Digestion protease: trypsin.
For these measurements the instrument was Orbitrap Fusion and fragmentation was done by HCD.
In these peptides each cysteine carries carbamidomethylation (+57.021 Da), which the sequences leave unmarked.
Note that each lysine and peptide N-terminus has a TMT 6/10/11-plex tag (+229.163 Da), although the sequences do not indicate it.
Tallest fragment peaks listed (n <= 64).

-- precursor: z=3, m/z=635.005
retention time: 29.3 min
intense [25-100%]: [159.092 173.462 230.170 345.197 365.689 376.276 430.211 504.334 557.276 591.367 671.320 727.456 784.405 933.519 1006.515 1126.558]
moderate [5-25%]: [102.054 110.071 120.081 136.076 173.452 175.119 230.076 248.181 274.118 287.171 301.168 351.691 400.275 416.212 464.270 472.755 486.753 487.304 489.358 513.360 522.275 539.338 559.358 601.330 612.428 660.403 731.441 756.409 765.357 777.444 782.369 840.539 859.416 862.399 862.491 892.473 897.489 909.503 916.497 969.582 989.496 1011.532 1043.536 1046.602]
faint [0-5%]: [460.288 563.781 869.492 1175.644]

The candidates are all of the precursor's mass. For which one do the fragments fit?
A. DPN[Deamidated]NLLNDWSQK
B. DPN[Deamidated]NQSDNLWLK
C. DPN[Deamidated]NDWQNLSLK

The answer is A.

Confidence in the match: highly likely, 95%
Labelled peaks: 376.28: y(1) +K; 504.33: y(2) +Q; 591.37: y(3) +S; 777.44: y(4) +W; 892.47: y(5) +D; 1006.52: y(6) +N; 345.20: b(1) +D; 557.28: b(3) +PN[Deamidated]; 671.32: b(4) +N; 784.41: b(5) +L; 897.49: b(6) +L; 1011.53: b(7) +N; 1126.56: b(8) +D; 487.30: y(2)-NH3; 989.50: y(6)-NH3; 756.41: a(5); 869.49: a(6); 230.08: int(N[Deamidated]N); 274.12: int(WS); 159.09: imm W; 230.17: intact tag